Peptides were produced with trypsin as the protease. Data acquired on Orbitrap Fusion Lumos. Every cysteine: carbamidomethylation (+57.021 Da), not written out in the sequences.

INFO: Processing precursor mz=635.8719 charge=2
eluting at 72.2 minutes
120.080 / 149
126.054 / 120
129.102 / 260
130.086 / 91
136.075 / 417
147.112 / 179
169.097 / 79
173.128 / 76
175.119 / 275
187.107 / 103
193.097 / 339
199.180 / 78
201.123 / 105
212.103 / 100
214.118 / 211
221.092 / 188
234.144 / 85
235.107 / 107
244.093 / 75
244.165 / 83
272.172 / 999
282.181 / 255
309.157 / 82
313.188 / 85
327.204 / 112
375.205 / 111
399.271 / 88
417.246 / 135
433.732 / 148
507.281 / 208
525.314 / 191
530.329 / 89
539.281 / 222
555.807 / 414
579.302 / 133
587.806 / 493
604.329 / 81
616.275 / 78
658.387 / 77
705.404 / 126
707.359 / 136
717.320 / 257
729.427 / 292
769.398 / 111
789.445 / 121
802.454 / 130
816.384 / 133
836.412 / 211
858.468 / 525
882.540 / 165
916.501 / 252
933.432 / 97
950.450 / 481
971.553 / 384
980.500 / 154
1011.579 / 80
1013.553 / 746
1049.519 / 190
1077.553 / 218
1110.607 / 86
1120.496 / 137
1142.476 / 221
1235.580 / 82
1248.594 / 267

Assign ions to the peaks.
[(858.468, "y8"), (971.553, "y9"), (729.427, "y7"), (129.102, "y1-H2O"), (282.181, "b3-H2O"), (147.112, "y1"), (417.246, "y4"), (201.123, "y2-NH3"), (187.107, "b2"), (130.086, "y1-NH3"), (530.329, "y5"), (169.097, "b2-H2O"), (658.387, "y6")]

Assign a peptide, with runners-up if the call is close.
{"VSILEAQLAQAK": "secure"}
Looks chimeric with: GYVNEQFAWR (2+), giving y1 175.119, b2 221.092, y4 579.302, y5 707.359, y7 950.450, y8 1049.519